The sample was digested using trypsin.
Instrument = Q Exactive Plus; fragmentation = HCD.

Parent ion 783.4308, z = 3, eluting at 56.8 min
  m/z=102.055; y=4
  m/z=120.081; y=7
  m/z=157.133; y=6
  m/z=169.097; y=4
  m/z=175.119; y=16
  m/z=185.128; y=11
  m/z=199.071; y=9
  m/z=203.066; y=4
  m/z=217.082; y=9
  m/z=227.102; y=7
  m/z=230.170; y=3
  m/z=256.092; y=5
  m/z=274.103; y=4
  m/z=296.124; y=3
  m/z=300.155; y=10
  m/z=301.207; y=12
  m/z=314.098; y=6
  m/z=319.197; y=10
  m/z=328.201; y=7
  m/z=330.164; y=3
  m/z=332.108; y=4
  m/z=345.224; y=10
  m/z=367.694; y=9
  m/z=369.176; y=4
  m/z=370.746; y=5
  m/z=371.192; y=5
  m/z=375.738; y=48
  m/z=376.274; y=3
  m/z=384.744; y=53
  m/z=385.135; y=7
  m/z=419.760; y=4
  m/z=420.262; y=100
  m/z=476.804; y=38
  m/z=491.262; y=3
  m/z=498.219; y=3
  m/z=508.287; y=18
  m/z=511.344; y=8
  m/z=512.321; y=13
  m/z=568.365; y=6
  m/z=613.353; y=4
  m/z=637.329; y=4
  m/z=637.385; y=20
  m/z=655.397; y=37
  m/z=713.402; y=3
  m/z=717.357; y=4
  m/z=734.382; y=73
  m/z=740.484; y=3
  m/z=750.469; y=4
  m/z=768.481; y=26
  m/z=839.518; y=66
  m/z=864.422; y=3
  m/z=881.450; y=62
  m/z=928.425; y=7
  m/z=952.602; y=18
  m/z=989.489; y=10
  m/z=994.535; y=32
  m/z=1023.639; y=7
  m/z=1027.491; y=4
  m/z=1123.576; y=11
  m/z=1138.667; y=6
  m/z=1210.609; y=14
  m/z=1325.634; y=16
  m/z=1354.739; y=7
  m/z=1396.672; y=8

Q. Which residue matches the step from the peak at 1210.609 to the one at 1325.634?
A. A difference of 115.025 is observed; it matches aspartate (D), residue mass 115.027.

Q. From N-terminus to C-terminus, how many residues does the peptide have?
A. The peptide has 20 residues.

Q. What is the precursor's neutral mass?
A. Subtract 1.00728 from the m/z and multiply the result by 3: 2347.271 Da.

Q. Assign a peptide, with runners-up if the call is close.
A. (+229.16)-APIGSLALADSEIFPEYGLR (prob. 0.99)

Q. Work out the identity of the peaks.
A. 734.382: y6; 839.518: b7; 881.450: y7; 655.397: b5; 994.535: y8; 768.481: b6; 637.385: b5-H2O; 508.287: y4; 952.602: b8; 175.119: y1; 1325.634: y11; 1210.609: y10; 301.207: b1; 1123.576: y9; 185.128: int LA; 300.155: int LAD; 345.224: y3; 367.694: y6 2+; 199.071: int SE-H2O; 217.082: int SE; 1396.672: y12; 511.344: b3; 328.201: y3-NH3; 1023.639: b9; 120.081: Imm-F; 227.102: int PE; 1354.739: b12; 314.098: int DSE-H2O; 568.365: b4; 157.133: int LA-CO; 1138.667: b10; 256.092: int ADS-H2O; 371.192: int ALAD; 274.103: int ADS; 717.357: y6-NH3; 203.066: int DS; 637.329: y5; 332.108: int DSE; 102.055: Imm-E; 750.469: b6-H2O; 230.170: whole tag; 740.484: a6; 864.422: y7-NH3; 491.262: y4-NH3; 330.164: int SEI